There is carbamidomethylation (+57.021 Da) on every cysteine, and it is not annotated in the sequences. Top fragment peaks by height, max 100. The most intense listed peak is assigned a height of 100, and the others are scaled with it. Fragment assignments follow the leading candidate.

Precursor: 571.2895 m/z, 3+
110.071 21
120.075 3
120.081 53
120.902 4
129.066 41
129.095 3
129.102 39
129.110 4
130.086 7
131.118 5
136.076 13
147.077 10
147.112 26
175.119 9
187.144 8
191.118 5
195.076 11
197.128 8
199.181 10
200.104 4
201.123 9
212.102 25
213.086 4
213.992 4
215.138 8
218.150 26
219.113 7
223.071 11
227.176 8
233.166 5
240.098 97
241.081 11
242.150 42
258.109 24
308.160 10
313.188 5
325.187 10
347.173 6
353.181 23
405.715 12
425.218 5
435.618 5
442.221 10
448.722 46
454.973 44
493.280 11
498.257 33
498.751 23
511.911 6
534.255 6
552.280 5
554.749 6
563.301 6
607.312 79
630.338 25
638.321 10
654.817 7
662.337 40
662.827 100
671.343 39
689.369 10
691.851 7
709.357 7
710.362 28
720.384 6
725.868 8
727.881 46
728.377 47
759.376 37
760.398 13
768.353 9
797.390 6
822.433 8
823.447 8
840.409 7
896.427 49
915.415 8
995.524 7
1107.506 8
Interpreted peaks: 110.07 [imm. H], 120.08 [imm. F], 129.10 [y1-H2O+], 130.09 [y1-NH3+], 147.11 [y1+], 191.12 [internal-AF-CO], 200.10 [internal-QA], 201.12 [y2-NH3+], 218.15 [y2+], 219.11 [internal-AF], 240.10 [b2-H2O+], 241.08 [b2-NH3+], 242.15 [internal-QL], 258.11 [b2+], 313.19 [internal-LQA], 347.17 [internal-QAF], 353.18 [b3-H2O+], 448.72 [y7++], 493.28 [y4+], 498.26 [y8++], 552.28 [b5-H2O+], 607.31 [y10++], 630.34 [y5+], 662.34 [y11-H2O++], 662.83 [y11-NH3++], 671.34 [y11++], 727.88 [y12++], 728.38 [y12++ isotope], 759.38 [y6+], 896.43 [y7+], 995.52 [y8+]
Possible identities:
1. EQLQAFVHEHFQAK | 99%
Modifications: none
Elemental formula: C78H114N22O22
Theoretical neutral mass: 1710.8478 Da
Intensity explained: 67%
Backbone bonds with an ion: 10 of 13
From protein: Trehalase (TREH, O43280)
Position in protein: 84-97
Organism: Homo sapiens
Neutral mass: 1710.847 Da
Residues whose order the peaks leave open: E1-Q2, A5-F6, F11-Q12

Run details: Species: Homo sapiens. Proteins were digested with trypsin. These are HCD spectra.